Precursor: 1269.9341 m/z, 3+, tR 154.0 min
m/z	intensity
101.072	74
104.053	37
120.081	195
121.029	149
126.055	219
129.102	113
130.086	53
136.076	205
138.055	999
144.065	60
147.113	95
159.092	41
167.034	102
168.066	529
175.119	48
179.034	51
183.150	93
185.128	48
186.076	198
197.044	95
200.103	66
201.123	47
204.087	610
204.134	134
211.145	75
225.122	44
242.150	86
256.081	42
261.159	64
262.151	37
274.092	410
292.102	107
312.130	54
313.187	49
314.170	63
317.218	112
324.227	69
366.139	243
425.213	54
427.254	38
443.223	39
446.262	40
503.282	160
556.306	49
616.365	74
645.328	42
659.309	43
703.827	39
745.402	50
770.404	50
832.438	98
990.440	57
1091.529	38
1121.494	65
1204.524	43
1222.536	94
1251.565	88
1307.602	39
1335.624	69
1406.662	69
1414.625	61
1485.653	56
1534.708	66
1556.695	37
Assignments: 101.072 (Q immonium); 104.053 (M immonium); 120.081 (F immonium); 129.102 (y1-18); 130.086 (y1-17); 136.076 (Y immonium); 147.113 (y1); 204.134 (y2); 313.187 (int(LAQ)); 314.170 (a3); 317.218 (y3); 446.262 (y4); 503.282 (y5); 616.365 (y6); 645.328 (b5); 659.309 (b11-18^2); 703.827 (b12^2); 745.402 (y7); 832.438 (y8); 990.440 (b8); 1091.529 (y10); 1121.494 (b9); 1204.524 (b10-18); 1222.536 (b10); 1251.565 (y11); 1335.624 (b11); 1406.662 (b12); 1414.625 (y12); 1485.653 (y13); 1534.708 (b13); 1556.695 (y14)
Peptide: [Acetyl]-GELFRSEEMTLAQLFLQSEAAYC[Carbamidomethyl]C[Carbamidomethyl]VSELGELGK, very high, 99%
Modifications: acetylation on the N-terminus, carbamidomethylation on C23 and carbamidomethylation on C24 | Molecular formula: C165H259N41O56S3 | Error: -1.0 ppm | Matched intensity: 33% | Bonds covered: 20 of 32

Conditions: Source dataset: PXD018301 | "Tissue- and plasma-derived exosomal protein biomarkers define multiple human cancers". Species in the dataset: Homo sapiens and Mus musculus. Proteolytic enzyme: trypsin. The data were collected using HCD fragmentation.